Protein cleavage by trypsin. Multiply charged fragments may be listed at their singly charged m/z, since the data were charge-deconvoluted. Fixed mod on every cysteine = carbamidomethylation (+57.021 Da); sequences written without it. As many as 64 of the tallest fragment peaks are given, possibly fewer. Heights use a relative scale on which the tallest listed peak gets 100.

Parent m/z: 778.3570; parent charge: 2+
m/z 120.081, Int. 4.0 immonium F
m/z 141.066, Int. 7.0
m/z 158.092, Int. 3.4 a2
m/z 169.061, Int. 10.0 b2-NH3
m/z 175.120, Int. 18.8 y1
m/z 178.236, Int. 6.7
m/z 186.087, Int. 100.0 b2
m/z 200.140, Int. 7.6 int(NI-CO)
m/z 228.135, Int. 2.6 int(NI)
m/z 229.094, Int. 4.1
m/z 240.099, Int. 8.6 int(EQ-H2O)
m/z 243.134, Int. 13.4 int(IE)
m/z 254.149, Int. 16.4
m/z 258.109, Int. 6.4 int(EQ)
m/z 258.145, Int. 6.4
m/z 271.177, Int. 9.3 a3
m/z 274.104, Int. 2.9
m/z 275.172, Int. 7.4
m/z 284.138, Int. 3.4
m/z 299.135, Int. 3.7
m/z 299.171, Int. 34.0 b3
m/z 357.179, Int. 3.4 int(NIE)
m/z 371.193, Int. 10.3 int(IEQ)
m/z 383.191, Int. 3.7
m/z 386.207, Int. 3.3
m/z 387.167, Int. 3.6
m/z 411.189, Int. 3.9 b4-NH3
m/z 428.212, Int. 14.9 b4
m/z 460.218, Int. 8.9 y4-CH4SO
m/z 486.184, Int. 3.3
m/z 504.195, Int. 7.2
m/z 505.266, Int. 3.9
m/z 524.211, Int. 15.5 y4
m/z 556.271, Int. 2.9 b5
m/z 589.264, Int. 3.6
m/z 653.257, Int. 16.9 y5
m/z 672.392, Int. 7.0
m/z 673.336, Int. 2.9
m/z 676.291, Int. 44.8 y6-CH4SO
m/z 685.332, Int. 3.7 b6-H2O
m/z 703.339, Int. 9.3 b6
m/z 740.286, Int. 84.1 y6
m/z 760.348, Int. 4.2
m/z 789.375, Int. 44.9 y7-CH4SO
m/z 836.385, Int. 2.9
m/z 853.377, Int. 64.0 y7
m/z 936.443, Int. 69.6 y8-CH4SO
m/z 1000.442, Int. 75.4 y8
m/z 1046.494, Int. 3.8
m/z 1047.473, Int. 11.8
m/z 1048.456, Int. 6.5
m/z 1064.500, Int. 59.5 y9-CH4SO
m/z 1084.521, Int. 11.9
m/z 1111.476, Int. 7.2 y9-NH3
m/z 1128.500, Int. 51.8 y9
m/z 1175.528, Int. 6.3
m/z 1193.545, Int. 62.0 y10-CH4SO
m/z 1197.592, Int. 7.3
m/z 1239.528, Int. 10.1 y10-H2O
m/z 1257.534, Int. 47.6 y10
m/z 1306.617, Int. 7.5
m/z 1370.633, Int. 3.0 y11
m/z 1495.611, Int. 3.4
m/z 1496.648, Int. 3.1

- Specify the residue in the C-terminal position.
  Residue: arginine (R).

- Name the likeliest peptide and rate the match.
  1. ANIEQFLSESM[Oxidation]DR - very strong

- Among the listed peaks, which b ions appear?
  b2, b3, b4, b5 and b6.